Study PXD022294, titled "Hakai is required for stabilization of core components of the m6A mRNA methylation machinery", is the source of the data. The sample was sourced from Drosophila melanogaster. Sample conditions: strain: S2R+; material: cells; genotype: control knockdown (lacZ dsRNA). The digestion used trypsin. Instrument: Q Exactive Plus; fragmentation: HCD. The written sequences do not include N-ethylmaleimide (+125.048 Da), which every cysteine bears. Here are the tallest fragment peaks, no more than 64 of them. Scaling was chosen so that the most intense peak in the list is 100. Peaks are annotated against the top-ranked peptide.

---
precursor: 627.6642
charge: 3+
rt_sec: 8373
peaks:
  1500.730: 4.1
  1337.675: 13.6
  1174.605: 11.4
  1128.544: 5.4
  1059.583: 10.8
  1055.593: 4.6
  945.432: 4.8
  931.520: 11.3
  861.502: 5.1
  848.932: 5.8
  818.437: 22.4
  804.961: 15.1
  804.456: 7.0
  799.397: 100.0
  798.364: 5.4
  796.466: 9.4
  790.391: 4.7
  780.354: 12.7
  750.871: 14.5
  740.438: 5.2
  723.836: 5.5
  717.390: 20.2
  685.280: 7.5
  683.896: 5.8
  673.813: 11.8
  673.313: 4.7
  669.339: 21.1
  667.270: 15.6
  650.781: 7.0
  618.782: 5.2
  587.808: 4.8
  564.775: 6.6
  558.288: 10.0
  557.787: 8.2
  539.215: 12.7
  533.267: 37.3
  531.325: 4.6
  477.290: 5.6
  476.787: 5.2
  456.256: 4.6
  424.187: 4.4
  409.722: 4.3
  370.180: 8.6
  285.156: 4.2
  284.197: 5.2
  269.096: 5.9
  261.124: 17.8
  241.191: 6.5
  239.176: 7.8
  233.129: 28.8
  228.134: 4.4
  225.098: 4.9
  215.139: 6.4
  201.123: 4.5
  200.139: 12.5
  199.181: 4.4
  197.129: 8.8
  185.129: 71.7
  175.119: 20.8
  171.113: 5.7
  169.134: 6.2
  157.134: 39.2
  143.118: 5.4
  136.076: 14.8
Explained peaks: 175.119 [y1 +R], 531.325 [y4 +EVK], 717.390 [y6 +GE], 818.437 [y7 +T], 409.722 [y7 2+], 931.520 [y8 +L], 1059.583 [y9 +Q], 1174.605 [y10 +D], 587.808 [y10 2+], 1337.675 [y11 +Y], 669.339 [y11 2+], 1500.730 [y12 +Y], 750.871 [y12 2+], 799.397 [y13 2+ +P], 533.267 [y13 3+], 848.932 [y14 2+ +V], 185.129 [b2 +AL], 284.197 [b3 +V], 790.391 [y13-H2O 2+], 157.134 [a2], 169.134 [internal-VP-CO], 197.129 [internal-VP], 215.139 [internal-LT], 233.129 [internal-PY-CO], 261.124 [internal-PY], 424.187 [internal-PYY], 539.215 [internal-PYYD], 667.270 [internal-PYYDQ], 780.354 [internal-PYYDQL], 136.076 [Y immonium]
Candidate sequences:
1. ALVPYYDQLTGEEVKR | 99%
Elemental formula: C85H133N21O27; Calculated mass: 1879.9680 Da; Matched intensity: 71%; Bond coverage: 11 of 15; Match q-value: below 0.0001; Taxon: Drosophila melanogaster; Precursor neutral mass: 1879.971 Da; Order taken from the database: A1-L2, G11-E12, E13-K15